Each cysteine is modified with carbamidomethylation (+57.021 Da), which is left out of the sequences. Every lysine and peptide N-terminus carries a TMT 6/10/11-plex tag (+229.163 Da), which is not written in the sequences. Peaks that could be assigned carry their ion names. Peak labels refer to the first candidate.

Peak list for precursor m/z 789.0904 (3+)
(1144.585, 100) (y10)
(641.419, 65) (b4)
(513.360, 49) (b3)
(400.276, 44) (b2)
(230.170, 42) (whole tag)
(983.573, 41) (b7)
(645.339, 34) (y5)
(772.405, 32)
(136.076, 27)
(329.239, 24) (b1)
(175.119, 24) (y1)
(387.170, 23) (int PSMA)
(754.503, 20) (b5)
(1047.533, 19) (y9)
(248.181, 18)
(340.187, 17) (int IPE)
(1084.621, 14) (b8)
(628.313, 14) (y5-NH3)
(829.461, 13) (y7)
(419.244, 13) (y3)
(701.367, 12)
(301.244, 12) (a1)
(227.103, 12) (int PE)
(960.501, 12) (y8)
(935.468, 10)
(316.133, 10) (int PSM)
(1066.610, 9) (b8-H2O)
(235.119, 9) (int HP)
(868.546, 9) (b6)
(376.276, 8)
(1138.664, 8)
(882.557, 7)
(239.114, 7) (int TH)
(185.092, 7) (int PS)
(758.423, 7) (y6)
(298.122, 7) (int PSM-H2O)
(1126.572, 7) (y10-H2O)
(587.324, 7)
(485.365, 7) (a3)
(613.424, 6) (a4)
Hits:
1. VAIQLNDTHPSMAIPELMR | 99%
Chemical formula: C100[13C]4H174N27[15N]O30S2
Calculated monoisotopic mass: 2364.2497 Da
Precursor error: -0.1 ppm
Explained intensity: 84%
Cleavages seen: 16 of 18
Neutral mass: 2364.249 Da
Stretches of unproven order: P15-E16, L17-M18

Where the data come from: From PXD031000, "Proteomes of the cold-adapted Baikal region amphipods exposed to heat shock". Sample details: organism: Eulimnogammarus cyaneus; material: whole body; mixed conditions: heat shock (24.6 °C, 24 h), control 6 °C before and after exposition, pooled reference. Digestion protease: trypsin. Data acquired on Q Exactive. Charge deconvolution was applied to those fragments whose charge was readable.